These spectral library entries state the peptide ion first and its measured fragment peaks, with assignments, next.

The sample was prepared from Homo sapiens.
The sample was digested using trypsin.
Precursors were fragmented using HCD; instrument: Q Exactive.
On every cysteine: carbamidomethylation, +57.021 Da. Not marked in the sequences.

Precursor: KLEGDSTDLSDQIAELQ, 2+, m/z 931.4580
101.071 : 96 imm(Q)
102.055 : 58 imm(E)
110.071 : 145
120.080 : 57
129.102 : 228
130.050 : 308 y1-NH3
130.086 : 34
133.061 : 30
136.075 : 105
147.076 : 999 y1
147.112 : 48
155.081 : 28
156.076 : 46
175.118 : 48
183.149 : 40
185.128 : 83 int(IA)
197.128 : 45
201.086 : 218 int(AE)
201.123 : 44 int(LS)
203.066 : 31 int(DS)
211.144 : 28
215.138 : 32
235.118 : 52
242.113 : 37
242.149 : 64 y2-H2O
243.133 : 128 y2-NH3
244.092 : 71 int(DQ)
253.129 : 113
260.160 : 810 y2
284.172 : 31
314.169 : 170 int(IAE)
331.123 : 96 int(SDQ)
350.134 : 33
357.178 : 30 int(DQI)
371.191 : 57 y3-H2O
371.228 : 38 b3
389.202 : 82 y3
442.225 : 32 y4-H2O
444.209 : 68 int(LSDQ)
460.238 : 125 y4
523.749 : 33 b10(2+)
543.275 : 78 b5
572.268 : 31
573.321 : 40 y5
577.237 : 47
581.263 : 74 b11(2+)
589.780 : 126
617.285 : 28
627.284 : 45
630.304 : 37 b6
633.778 : 45
636.287 : 66 b12-H2O(2+)
644.292 : 45
645.294 : 307 b12(2+)
647.288 : 34
670.328 : 34
679.326 : 44
680.812 : 34
687.835 : 52
692.825 : 48 b13-H2O(2+)
701.835 : 149 b13(2+)
704.331 : 34
728.347 : 40 b14-H2O(2+)
731.343 : 42
737.352 : 119 b14(2+)
740.829 : 41
757.361 : 57
772.821 : 92
776.344 : 34
792.861 : 50 b15-H2O(2+)
794.357 : 38
801.874 : 92 b15(2+)
808.333 : 58
846.378 : 124 b8
867.414 : 39
873.946 : 107
895.409 : 30
901.497 : 80
916.379 : 42
922.466 : 71
922.938 : 50 p-NH3(2+)
941.446 : 33 b9-H2O
959.462 : 242 b9
1046.490 : 152 b10
1143.487 : 44
1159.537 : 32
1160.549 : 51
1161.528 : 161 b11
1162.513 : 58
1272.553 : 40 b12-NH3
1289.581 : 294 b12
1374.646 : 45
1384.635 : 32 b13-H2O
1385.622 : 45 b13-NH3
1402.667 : 231 b13
1473.699 : 145 b14
1584.714 : 32 b15-H2O
1602.744 : 232 b15
1715.850 : 71
1716.784 : 48 y16-NH3
Posterior probability: 0.99

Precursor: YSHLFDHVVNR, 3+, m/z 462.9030
110.071 : 999 imm(H)
112.087 : 33 imm(R-NH3)
119.049 : 72
120.080 : 665 imm(F)
129.102 : 105
130.086 : 43
136.075 : 913 imm(Y)
138.065 : 31
141.065 : 28
147.112 : 87
158.091 : 33 y1-NH3
159.076 : 166
159.112 : 70
166.061 : 31
167.055 : 58
169.133 : 40
171.148 : 39 int(VV-CO)
175.118 : 242 y1
178.085 : 97
178.133 : 28
179.091 : 34
181.096 : 35
187.070 : 62
197.103 : 61 int(SH-CO)
199.143 : 32 int(VV)
207.087 : 46 int(SH-H2O)
208.071 : 53
209.091 : 37
209.139 : 36 int(HV-CO)
219.148 : 47
223.107 : 175 a2
223.154 : 155 int(HL-CO)
225.097 : 358 int(SH)
226.154 : 38
233.164 : 283 int(LF-CO)
235.107 : 35
237.134 : 34 int(HV)
244.167 : 41
247.142 : 31
251.103 : 46 b2
251.149 : 178 int(HL)
253.092 : 40 int(DH)
260.196 : 46
261.158 : 141 int(LF)
272.134 : 98 y2-NH3
289.160 : 114 y2
311.658 : 54
312.681 : 191 y5(2+)
323.206 : 27
325.655 : 98
334.175 : 49
338.181 : 113 int(SHL)
352.140 : 29
355.172 : 29
359.027 : 462
369.170 : 51
370.149 : 61 b3-H2O
370.194 : 62 y6(2+)
371.202 : 50 y3-NH3
373.531 : 43
379.536 : 166 y9(3+)
388.161 : 86 b3
388.228 : 708 y3
395.192 : 28
400.159 : 47 int(FDH)
402.542 : 40
408.546 : 71 y10(3+)
410.203 : 29
428.195 : 31
429.087 : 159
434.724 : 40 y7-H2O(2+)
436.705 : 88
443.728 : 116 y7(2+)
450.701 : 54 b7(2+)
451.211 : 37
465.269 : 49
469.314 : 30
470.266 : 27 y4-NH3
481.245 : 33
487.296 : 469 y4
491.267 : 47 y8-H2O(2+)
494.296 : 94
500.271 : 189 y8(2+)
501.240 : 43 b4
513.242 : 137 int(HLFD)
566.288 : 58
566.363 : 84
568.800 : 60 y9(2+)
593.361 : 67
600.276 : 42
612.314 : 69 y10(2+)
624.355 : 210 y5
650.302 : 42
665.359 : 107
713.436 : 31
733.412 : 45
739.380 : 116 y6
740.432 : 94
763.336 : 63 b6
886.448 : 195 y7
Posterior probability: 0.99